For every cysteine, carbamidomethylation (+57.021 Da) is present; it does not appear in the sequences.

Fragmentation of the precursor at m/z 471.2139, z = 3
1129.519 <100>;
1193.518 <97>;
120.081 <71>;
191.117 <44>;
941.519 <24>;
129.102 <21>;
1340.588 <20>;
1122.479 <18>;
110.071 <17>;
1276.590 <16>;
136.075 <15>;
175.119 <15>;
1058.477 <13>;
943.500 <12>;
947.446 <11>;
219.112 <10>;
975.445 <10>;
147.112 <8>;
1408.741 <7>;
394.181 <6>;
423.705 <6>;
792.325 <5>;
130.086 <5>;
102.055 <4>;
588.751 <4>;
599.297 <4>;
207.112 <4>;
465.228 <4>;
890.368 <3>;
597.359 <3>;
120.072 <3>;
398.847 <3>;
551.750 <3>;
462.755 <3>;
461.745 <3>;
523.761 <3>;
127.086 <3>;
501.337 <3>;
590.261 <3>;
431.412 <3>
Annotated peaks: 102.055 immonium E, 120.081 immonium F, 175.119 y1, 191.117 a2, 219.112 b2, 423.705 y6++, 588.751 y9-NH3++, 975.445 y7, 1058.477 y8-CH4SO, 1122.479 y8, 1129.519 y9-CH4SO, 1193.518 y9, 1276.590 y10-CH4SO, 1340.588 y10
Match: AFAM[Oxidation]EQREEER
P(correct): 0.99
Lower-ranked matches: none
PTMs: oxidation on M4; Elemental formula: C57H90N18O22S; Monoisotopic mass: 1410.6198 Da; Precursor error: +0.1 ppm; Matched intensity: 71%; Organism: Homo sapiens; Observed mass: 1410.620 Da

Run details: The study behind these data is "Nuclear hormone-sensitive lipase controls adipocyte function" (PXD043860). The sample material stems from Homo sapiens. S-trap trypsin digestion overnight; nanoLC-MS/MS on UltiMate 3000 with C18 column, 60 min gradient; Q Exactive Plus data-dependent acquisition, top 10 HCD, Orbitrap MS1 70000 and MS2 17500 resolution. The digest was prepared with trypsin. Multiply charged fragments may be listed at their singly charged m/z, since the data were charge-deconvoluted.